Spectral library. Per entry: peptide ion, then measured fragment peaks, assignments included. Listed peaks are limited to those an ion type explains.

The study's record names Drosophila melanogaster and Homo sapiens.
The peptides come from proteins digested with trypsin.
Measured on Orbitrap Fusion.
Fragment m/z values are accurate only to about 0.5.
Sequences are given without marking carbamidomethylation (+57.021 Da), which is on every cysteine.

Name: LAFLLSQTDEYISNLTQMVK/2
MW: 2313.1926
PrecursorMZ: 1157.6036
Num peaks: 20
120.08 57 imm(F)
129.09 18 y1-H2O
185.11 24 b2
332.18 100 b3
359.11 11 y3-H2O
377.11 16 y3
417.24 46 a4
445.12 74 b4
446.18 23 b4 13C
487.22 11 y4-H2O
505.13 16 y4
530.21 24 a5
558.12 23 b5
606.28 24 y5
833.35 14 y7
874.40 11 b8
920.38 57 y8
921.37 21 y8 13C
1033.61 12 y9
1196.49 19 y10
Probability: 99%

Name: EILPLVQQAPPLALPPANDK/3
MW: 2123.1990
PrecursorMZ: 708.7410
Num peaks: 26
215.21 16 a2 or y4-H2O++
243.20 19 b2
321.33 17 y6++
328.19 5 a3
356.21 8 b3
376.10 4 y3
518.46 7 y10++
544.23 12 y5
548.33 5 b5-H2O
566.65 66 y11++
623.24 6 y6-H2O
637.32 18 a6
641.24 100 y6
642.23 35 y6 13C
665.37 9 b6
754.36 12 y7
755.31 5 y7 13C
825.35 11 y8
826.34 5 y8 13C
938.44 4 y9
992.47 14 b9
993.47 10 b9 13C
1035.47 12 y10
1036.46 7 y10 13C
1132.54 18 y11
1133.49 13 y11 13C
Probability: 99%

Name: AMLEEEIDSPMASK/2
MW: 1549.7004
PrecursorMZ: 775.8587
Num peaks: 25
129.09 39 y1-H2O
147.08 18 y1
175.06 80 a2
203.09 100 b2
234.13 28 y2
305.19 20 y3
316.16 34 b3
417.16 11 a4
445.15 17 b4
533.18 60 y5
534.13 22 y5 13C
574.20 16 b5
620.25 68 y6
621.20 23 y6 13C
703.21 13 b6
735.25 77 y7
736.27 29 y7 13C
848.34 52 y8
849.32 28 y8 13C
977.31 53 y9
978.29 37 y9 13C
1089.42 11 y10-NH3
1106.35 43 y10
1235.42 24 y11
1236.43 15 y11 13C
Probability: 99%

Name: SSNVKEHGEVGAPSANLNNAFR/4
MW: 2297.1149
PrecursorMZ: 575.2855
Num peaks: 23
120.19 17 imm(F)
147.13 21 a2
175.17 31 y1
322.26 20 y2
370.21 27 b4-H2O
393.23 22 y3
484.88 17 b9++
490.23 14 y4-NH3
507.21 53 y4
508.30 16 y4 13C
534.29 16 b10++
598.36 89 b12++
604.29 21 y5-NH3
621.25 100 y5
622.26 41 y5 13C
681.39 52 b14-H2O++
690.47 31 b14++
725.91 22 b15++
734.30 35 y6
765.36 29 b7-NH3
766.32 15 b7-NH3 13C
848.35 19 y7
1195.39 16 b12
Probability: 99%

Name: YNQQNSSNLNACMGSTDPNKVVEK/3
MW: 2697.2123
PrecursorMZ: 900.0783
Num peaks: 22
136.07 100 imm(Y)
147.07 23 y1
258.17 15 y2-H2O
276.15 18 y2
278.07 41 b2
375.20 30 y3
389.08 21 b3-NH3
406.23 22 b3
517.13 13 b4-NH3
587.25 29 y11++
768.40 22 y14++
813.29 50 y7
814.33 29 y7 13C
825.35 33 y15++
882.42 28 y16++
894.03 11 precursor-H2O+++
939.44 17 y17++
973.54 14 y18-H2O++
982.46 31 y18++
1026.04 39 y19++
1083.10 46 y20++
1173.56 18 y11
Probability: 99%